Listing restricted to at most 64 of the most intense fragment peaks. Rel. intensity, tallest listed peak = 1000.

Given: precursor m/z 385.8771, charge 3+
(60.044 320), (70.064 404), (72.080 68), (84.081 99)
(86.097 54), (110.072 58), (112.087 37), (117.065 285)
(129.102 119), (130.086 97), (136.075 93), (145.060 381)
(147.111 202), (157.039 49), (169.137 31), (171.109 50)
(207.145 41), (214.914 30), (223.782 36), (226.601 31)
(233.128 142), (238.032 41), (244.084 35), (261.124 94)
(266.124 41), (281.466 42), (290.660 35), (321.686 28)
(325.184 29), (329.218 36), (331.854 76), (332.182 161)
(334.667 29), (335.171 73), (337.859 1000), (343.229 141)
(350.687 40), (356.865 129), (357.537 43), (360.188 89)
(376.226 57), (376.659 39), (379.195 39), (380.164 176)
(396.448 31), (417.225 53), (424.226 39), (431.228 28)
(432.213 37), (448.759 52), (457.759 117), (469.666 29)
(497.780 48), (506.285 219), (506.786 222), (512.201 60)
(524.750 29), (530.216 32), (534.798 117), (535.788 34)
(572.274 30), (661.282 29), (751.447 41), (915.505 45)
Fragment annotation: 147.111 -> y1 +K | 343.229 -> y3 +PV | 751.447 -> y7 | 376.226 -> y7²⁺ | 457.759 -> y8²⁺ +Y | 506.285 -> y9²⁺ +P | 337.859 -> y9³⁺ | 534.798 -> y10²⁺ +G | 356.865 -> y10³⁺ | 145.060 -> b2 +SG | 129.102 -> y1-H2O | 130.086 -> y1-NH3 | 448.759 -> y8-H2O²⁺ | 497.780 -> y9-NH3²⁺ | 60.044 -> a1 | 117.065 -> a2 | 233.128 -> internal-PY-CO | 261.124 -> internal-PY | 431.228 -> internal-PYVA | 70.064 -> P immonium | 72.080 -> V immonium | 84.081 -> K-NH3 immonium | 110.072 -> H immonium | 136.075 -> Y immonium | 506.786 -> y9²⁺ 13C
Best hit: SGPYVAHTPVK
Posterior probability: 99%
Other contenders: none
Calculated mass: 1154.6084 Da
Precursor error: +0.9 ppm
Bonds covered: 6 of 10
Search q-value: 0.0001
From protein: Uncharacterized protein (HFX_1054, I3R3G0)
Taxon: Haloferax mediterranei

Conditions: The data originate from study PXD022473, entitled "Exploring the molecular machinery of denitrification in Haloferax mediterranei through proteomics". Species of origin: Haloferax mediterranei ATCC 33500. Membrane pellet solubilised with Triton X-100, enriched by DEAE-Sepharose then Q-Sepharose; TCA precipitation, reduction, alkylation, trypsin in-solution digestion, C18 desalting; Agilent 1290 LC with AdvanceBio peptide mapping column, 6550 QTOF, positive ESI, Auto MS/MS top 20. Sample details: strain: R-4 (ATCC 33500); material: membrane fraction (detergent micelles); genotype: wild type; treatment: anaerobic with 50 mM nitrate (denitrifying); time: 6 days anaerobic incubation; medium: 20% salt water with 0.5% yeast extract; extract: Triton X-100 solubilised membrane proteins; method: reversed-phase peptide LC, positive ESI QTOF, Auto MS/MS. Digestion protease: trypsin. Fragmentation: CID.